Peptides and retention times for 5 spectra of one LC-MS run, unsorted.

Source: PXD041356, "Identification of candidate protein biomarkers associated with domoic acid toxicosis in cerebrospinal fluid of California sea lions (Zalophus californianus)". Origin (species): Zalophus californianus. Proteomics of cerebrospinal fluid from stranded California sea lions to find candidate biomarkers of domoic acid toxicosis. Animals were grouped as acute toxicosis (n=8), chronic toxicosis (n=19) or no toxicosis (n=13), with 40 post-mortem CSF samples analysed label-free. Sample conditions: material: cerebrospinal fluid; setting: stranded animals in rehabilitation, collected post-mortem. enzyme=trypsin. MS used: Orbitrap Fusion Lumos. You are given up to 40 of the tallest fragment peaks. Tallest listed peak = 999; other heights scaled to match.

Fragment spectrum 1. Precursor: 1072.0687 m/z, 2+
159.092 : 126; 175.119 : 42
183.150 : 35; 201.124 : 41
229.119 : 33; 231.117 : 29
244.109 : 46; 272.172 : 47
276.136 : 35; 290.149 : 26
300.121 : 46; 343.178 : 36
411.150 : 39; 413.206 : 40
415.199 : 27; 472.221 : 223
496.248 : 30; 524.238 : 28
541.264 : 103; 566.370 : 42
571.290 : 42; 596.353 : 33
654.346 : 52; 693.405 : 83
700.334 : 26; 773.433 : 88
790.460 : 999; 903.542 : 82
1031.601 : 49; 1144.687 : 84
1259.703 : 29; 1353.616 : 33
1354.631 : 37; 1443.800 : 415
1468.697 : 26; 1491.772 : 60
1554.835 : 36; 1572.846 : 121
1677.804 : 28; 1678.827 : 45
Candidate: DIWGVEPSDLQIPPPNLPR (firm, 99%)
Matched peaks: 175.12 -> y1, 272.17 -> y2, 596.35 -> y5, 693.41 -> y6, 790.46 -> y7, 903.54 -> y8, 1031.60 -> y9, 1144.69 -> y10, 1259.70 -> y11, 1443.80 -> y13, 1572.85 -> y14, 229.12 -> b2, 415.20 -> b3, 472.22 -> b4, 571.29 -> b5, 700.33 -> b6, 773.43 -> y7-NH3, 1554.84 -> y14-H2O, 201.12 -> a2, 244.11 -> internal-WG, 300.12 -> internal-PSD, 343.18 -> internal-WGV, 413.21 -> internal-VEPS, 541.26 -> internal-PSDLQ, 654.35 -> internal-PSDLQI, 159.09 -> Imm-W
Retention time: 73.3 min

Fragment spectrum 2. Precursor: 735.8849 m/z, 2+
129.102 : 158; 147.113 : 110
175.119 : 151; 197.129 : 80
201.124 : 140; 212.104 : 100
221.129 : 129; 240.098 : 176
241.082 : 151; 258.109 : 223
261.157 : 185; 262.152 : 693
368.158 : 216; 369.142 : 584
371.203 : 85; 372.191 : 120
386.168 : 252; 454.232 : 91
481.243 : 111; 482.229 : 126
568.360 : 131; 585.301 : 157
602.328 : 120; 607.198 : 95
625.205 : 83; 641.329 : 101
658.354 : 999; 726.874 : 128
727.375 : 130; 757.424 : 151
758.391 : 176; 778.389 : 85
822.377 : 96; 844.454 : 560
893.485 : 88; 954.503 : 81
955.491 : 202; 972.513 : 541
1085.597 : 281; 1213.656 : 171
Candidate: QEQIQSVPLADSR (firm, 99%)
Matched peaks: 175.12 -> y1, 262.15 -> y2, 658.35 -> y6, 757.42 -> y7, 844.45 -> y8, 972.51 -> y9, 1085.60 -> y10, 1213.66 -> y11, 258.11 -> b2, 386.17 -> b3, 641.33 -> y6-NH3, 954.50 -> y9-H2O, 955.49 -> y9-NH3, 240.10 -> b2-H2O, 241.08 -> b2-NH3, 368.16 -> b3-H2O, 369.14 -> b3-NH3, 481.24 -> b4-H2O, 482.23 -> b4-NH3, 726.87 -> precursor-H2O^2, 727.38 -> precursor-NH3^2, 197.13 -> internal-VP
Retention time: 42.4 min

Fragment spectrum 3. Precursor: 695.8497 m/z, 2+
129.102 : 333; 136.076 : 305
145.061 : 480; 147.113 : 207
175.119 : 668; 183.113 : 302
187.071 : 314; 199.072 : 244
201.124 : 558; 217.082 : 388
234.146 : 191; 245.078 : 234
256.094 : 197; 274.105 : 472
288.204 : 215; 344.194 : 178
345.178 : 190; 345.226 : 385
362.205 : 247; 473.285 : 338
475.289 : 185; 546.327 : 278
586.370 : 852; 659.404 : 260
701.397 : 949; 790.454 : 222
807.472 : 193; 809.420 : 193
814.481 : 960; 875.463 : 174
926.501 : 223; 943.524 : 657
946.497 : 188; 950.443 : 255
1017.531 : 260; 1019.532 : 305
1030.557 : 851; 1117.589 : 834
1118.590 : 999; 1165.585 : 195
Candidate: SGESSELDLQGIR (firm, 99%)
Matched peaks: 175.12 -> y1, 288.20 -> y2, 345.23 -> y3, 473.29 -> y4, 586.37 -> y5, 701.40 -> y6, 814.48 -> y7, 943.52 -> y8, 1030.56 -> y9, 1117.59 -> y10, 145.06 -> b2, 274.11 -> b3, 926.50 -> y8-NH3, 256.09 -> b3-H2O, 187.07 -> internal-GE, 199.07 -> internal-ES-H2O, 217.08 -> internal-ES, 1118.59 -> y10 M+1
Retention time: 48.4 min

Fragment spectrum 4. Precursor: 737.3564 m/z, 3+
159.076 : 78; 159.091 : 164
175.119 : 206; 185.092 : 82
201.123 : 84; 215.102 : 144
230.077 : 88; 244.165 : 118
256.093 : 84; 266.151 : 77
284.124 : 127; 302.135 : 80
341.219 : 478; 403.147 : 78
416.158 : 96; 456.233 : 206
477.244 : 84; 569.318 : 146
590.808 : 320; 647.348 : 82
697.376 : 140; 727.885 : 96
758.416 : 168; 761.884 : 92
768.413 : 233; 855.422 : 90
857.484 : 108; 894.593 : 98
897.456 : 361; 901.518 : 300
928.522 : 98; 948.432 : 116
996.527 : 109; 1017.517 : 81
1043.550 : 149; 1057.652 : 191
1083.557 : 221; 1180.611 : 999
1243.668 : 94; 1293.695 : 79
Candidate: VDSAEWGGDLPSVEAQLGSHR (firm, 99%)
Matched peaks: 175.12 -> y1, 456.23 -> y4, 569.32 -> y5, 697.38 -> y6, 768.41 -> y7, 897.46 -> y8, 996.53 -> y9, 1083.56 -> y10, 1180.61 -> y11, 590.81 -> y11^2, 1293.70 -> y12, 647.35 -> y12^2, 761.88 -> y15^2, 215.10 -> b2, 302.14 -> b3, 284.12 -> b3-H2O, 159.08 -> internal-SA, 185.09 -> internal-PS, 230.08 -> internal-GGD, 403.15 -> internal-DSAE, 416.16 -> internal-WGGD, 159.09 -> Imm-W
Retention time: 61.2 min

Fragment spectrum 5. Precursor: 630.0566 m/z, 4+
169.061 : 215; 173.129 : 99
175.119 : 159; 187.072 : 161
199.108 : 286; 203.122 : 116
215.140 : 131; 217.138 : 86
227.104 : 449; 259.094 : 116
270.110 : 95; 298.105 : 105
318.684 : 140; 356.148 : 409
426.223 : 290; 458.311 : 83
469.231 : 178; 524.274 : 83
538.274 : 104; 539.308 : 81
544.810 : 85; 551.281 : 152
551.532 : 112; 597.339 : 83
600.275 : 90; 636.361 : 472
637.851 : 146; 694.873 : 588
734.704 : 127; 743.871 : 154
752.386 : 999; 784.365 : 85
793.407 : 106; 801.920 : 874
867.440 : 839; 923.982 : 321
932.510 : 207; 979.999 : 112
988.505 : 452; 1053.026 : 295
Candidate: EGEPEELMVDNWRPAQPLHNR (firm, 99%)
Matched peaks: 175.12 -> y1, 426.22 -> y3, 539.31 -> y4, 636.36 -> y5, 318.68 -> y5^2, 932.51 -> y8, 544.81 -> y9^2, 637.85 -> y10^2, 694.87 -> y11^2, 752.39 -> y12^2, 801.92 -> y13^2, 867.44 -> y14^2, 923.98 -> y15^2, 988.51 -> y16^2, 1053.03 -> y17^2, 734.70 -> y18^3, 551.28 -> y18^4, 187.07 -> b2, 743.87 -> y12-NH3^2, 793.41 -> y13-NH3^2, 980.00 -> y16-NH3^2, 169.06 -> b2-H2O, 298.11 -> b3-H2O, 199.11 -> internal-EP-CO, 227.10 -> internal-EP, 259.09 -> internal-EE, 356.15 -> internal-EPE, 469.23 -> internal-PEEL, 600.28 -> internal-PEELM, 551.53 -> y18^4 M+1
Retention time: 54.9 min